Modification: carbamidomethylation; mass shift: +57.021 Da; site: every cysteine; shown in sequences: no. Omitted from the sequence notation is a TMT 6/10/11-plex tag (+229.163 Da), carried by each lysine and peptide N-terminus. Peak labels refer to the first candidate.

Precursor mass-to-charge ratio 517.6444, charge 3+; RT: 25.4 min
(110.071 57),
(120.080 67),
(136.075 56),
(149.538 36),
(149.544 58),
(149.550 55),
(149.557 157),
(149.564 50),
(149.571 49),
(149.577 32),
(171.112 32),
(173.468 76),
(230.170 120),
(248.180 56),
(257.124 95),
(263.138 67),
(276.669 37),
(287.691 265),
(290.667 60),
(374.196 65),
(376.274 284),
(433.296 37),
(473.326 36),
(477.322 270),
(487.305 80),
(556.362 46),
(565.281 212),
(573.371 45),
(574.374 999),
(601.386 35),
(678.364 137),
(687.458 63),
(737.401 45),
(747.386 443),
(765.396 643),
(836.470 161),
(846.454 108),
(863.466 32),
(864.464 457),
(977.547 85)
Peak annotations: 136.075 (imm. Y), 230.170 (cleaved tag), 287.691 (y3++), 376.274 (y1), 477.322 (y2), 556.362 (y3-H2O), 565.281 (b3), 574.374 (y3), 678.364 (b4), 687.458 (y4), 737.401 (a5), 747.386 (b5-H2O), 765.396 (b5), 836.470 (a6), 846.454 (b6-H2O), 864.464 (b6), 977.547 (b7)
Possible peptides:
1) YGDLSVLPTK, 99%
Chemical formula: C66[13C]8H121N13[15N]2O20; Bond coverage: 7 of 9; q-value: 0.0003; Source protein: Pyruvate carboxylase (CTHT_0073000, G0SHQ5); Position in protein: 1035-1044; Measured neutral mass: 1549.911 Da; Residues whose order the peaks leave open: Y1-D3

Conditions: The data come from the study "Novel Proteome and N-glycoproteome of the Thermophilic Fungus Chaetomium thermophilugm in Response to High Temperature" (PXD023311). Sample: Thermochaetoides thermophila. Conditions of this sample: strain: CGMCC 3.17990; material: mycelium; medium: CCM medium; time: 3 days growth; temperature: 30, 50 and 55 °C mixed in one TMT set; fraction: 7. Digestion was done with trypsin. How were the spectra acquired? On Q Exactive Plus, using HCD.